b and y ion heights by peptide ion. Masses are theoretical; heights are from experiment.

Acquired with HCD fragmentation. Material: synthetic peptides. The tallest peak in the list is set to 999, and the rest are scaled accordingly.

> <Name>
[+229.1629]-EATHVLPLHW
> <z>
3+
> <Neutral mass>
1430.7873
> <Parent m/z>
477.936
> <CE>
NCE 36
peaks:
205.097=80 y_1
334.682=999 b_4++
342.156=400 y_2
359.213=110 b_1
384.216=470 b_5++
430.250=250 b_2
440.758=260 b_6++
455.240=40 y_3
489.285=50 b_7++
531.298=969 b_3
545.827=20 b_8++
552.293=140 y_4
665.377=90 y_5
668.357=619 b_4
764.445=30 y_6
767.425=220 b_5
880.509=170 b_6
END

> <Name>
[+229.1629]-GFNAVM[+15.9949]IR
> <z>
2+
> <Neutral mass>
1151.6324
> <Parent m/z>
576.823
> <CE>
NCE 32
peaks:
175.119=999 y_1
287.192=125 b_1
288.203=125 y_2
434.260=125 b_2
548.303=250 b_3
619.340=624 b_4
718.409=749 b_5
865.444=500 b_6
866.455=250 y_7
978.528=250 b_7
END

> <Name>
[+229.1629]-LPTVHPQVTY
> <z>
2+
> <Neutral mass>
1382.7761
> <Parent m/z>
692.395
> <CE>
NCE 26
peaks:
283.129=10 y_2
343.254=130 b_1
382.197=10 y_3
389.245=90 b_5++
437.771=30 b_6++
501.800=599 b_7++
510.256=10 y_4
541.355=20 b_3
551.335=999 b_8++
601.858=490 b_9++
607.309=549 y_5
640.423=200 b_4
744.367=50 y_6
777.482=919 b_5
1002.593=10 b_7
1041.536=100 y_9
END

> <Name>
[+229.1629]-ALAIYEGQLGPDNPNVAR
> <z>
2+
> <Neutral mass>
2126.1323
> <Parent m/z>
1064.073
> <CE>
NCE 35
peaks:
175.119=190 y_1
246.156=50 y_2
301.207=589 b_1
345.224=40 y_3
414.291=609 b_2
459.267=20 y_4
485.328=999 b_3
556.320=240 y_5
598.413=529 b_4
670.363=999 y_6
761.476=220 b_5
765.371=10 y_14++
785.390=10 y_7
882.443=90 y_8
890.518=210 b_6
939.464=220 y_9
947.540=90 b_7
1052.548=120 y_10
1075.599=200 b_8
1180.607=30 y_11
1188.683=110 b_9
1237.628=290 y_12
1245.704=70 b_10
1366.671=140 y_13
1457.784=50 b_12
1529.734=270 y_14
1571.827=20 b_13
1642.818=120 y_15
1713.855=120 y_16
1826.940=60 y_17
1953.028=20 b_17
END

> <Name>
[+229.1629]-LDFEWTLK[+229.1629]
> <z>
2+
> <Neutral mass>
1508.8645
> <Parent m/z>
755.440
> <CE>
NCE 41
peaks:
343.254=270 b_1
376.276=659 y_1
458.281=999 b_2
489.360=320 y_2
590.407=310 y_3
605.350=230 b_3
734.392=629 b_4
776.487=250 y_4
905.529=90 y_5
920.472=230 b_5
1021.519=160 b_6
1052.598=140 y_6
1134.603=50 b_7
1167.625=80 y_7
END

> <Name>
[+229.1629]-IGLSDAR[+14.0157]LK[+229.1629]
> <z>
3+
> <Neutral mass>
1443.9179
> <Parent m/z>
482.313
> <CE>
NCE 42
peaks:
343.254=110 b_1
365.760=999 y_4++
376.276=280 y_1
400.276=150 b_2
423.274=10 y_5++
478.790=10 b_7++
489.360=350 y_2
513.360=100 b_3
551.843=70 y_8++
600.392=70 b_4
715.419=350 b_5
730.514=20 y_4
786.456=30 b_6
932.573=10 y_6
1102.678=20 y_8
END

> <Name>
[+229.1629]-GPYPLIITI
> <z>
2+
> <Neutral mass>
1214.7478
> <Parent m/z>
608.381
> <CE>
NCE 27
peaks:
132.102=40 y_1
233.150=599 y_2
346.234=80 y_3
459.318=20 y_4
547.308=150 b_3
757.445=799 b_5
870.529=999 b_6
983.613=500 b_7
END

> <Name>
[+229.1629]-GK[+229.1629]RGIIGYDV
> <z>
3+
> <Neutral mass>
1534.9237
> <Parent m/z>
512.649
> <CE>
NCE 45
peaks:
118.086=999 y_1
233.113=783 y_2
287.192=78 b_1
322.728=137 b_2++
400.779=196 b_3++
429.290=392 b_4++
485.832=411 b_5++
542.374=313 b_6++
570.885=842 b_7++
652.416=98 b_8++
709.930=176 b_9++
1140.762=20 b_7
END

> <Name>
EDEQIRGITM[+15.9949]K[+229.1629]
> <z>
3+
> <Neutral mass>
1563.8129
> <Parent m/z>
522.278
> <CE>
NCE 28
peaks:
245.077=130 b_2
262.159=140 y_2++
312.683=609 y_3++
369.225=30 y_4++
376.276=519 y_1
475.786=979 y_6++
502.178=30 b_4
532.328=999 y_7++
596.358=569 y_8++
624.359=589 y_3
660.879=500 y_9++
718.392=160 y_10++
828.385=30 b_7
941.469=60 b_8
END

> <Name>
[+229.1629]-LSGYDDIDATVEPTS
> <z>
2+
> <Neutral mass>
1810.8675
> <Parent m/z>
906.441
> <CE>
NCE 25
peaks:
207.098=170 y_2
304.150=999 y_3
343.254=20 b_1
433.193=150 y_4
765.398=40 b_5
880.425=110 b_6
993.509=80 b_7
1108.536=100 b_8
1179.573=100 b_9
1280.621=100 b_10
1379.689=130 b_11
1508.732=290 b_12
END

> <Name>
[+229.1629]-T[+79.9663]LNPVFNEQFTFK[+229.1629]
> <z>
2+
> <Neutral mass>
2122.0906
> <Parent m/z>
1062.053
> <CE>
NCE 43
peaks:
376.276=999 y_1
411.184=340 b_1
523.344=689 y_2
524.268=20 b_2
624.392=539 y_3
638.311=210 b_3
771.460=330 y_4
834.432=30 b_5
899.519=140 y_5
1028.561=90 y_6
1142.604=100 y_7
1289.673=90 y_8
1485.794=50 y_10
END

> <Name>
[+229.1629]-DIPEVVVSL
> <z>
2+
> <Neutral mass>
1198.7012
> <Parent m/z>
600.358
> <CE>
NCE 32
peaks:
132.102=50 y_1
219.134=350 y_2
318.202=60 y_3
345.197=30 b_1
458.281=180 b_2
684.377=490 b_4
783.445=999 b_5
882.513=679 b_6
981.582=120 b_7
END